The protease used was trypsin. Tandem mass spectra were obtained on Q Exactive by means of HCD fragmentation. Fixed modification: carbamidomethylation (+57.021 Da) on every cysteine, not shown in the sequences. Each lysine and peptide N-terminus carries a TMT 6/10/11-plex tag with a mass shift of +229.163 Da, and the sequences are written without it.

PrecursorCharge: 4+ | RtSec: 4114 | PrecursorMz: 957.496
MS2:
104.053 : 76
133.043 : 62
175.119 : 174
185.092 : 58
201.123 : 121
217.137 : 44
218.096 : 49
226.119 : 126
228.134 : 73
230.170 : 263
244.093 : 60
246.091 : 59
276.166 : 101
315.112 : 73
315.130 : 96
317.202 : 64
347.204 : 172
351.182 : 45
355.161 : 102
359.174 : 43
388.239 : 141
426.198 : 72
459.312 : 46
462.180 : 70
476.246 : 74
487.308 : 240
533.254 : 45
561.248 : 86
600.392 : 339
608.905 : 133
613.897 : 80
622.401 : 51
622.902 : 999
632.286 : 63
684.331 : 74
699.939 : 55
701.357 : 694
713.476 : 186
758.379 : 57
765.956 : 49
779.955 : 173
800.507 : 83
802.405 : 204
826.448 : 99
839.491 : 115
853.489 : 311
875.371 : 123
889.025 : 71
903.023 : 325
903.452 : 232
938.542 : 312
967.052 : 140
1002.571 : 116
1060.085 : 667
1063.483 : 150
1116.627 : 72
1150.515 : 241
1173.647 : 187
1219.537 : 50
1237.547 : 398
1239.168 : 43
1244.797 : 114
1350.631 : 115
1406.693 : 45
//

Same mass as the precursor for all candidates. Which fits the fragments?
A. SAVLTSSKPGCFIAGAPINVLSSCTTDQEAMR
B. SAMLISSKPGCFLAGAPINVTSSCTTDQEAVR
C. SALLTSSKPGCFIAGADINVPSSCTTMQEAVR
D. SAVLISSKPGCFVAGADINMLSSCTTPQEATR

Answer D: SAVLISSKPGCFVAGADINMLSSCTTPQEATR. Matching the b and y ions to the spectrum gives 5 for A, 4 for B, 3 for C and 31 for D.

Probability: 0.99
Labelled peaks:
mz,ion
622.902,b8++
701.357,y6+
1060.085,b17++
1237.547,y11+
600.392,b4+
903.023,b13++
938.542,b14++
853.489,b12++
230.170,cleaved tag
1150.515,y10+
487.308,b3+
903.452,y8+
802.405,y7+
1173.647,b19++
713.476,b5+
175.119,y1+
779.955,b11++
347.204,y3+
1063.483,y9+
388.239,b2+
967.052,b15++
226.119,internal PQ
201.123,internal IS
1002.571,b16++
1350.631,y12+
1244.797,b8+
355.161,internal PQE
276.166,y2+
315.130,internal AGAD
561.248,internal PGCFV
800.507,b6+
613.897,b8-H2O++
104.053,immonium M
476.246,y4+
684.331,y6-NH3+
228.134,internal IN
315.112,internal PGC
1116.627,b18++
426.198,internal PQEA
462.180,internal PGCF
317.202,b1+
632.286,internal PGCFVA
133.043,immonium C(cam)
244.093,internal GAD
246.091,internal NM
699.939,b10++
1219.537,y11-H2O+
218.096,internal NM-CO
459.312,a3+
351.182,y6++
359.174,internal INM
1239.168,b20++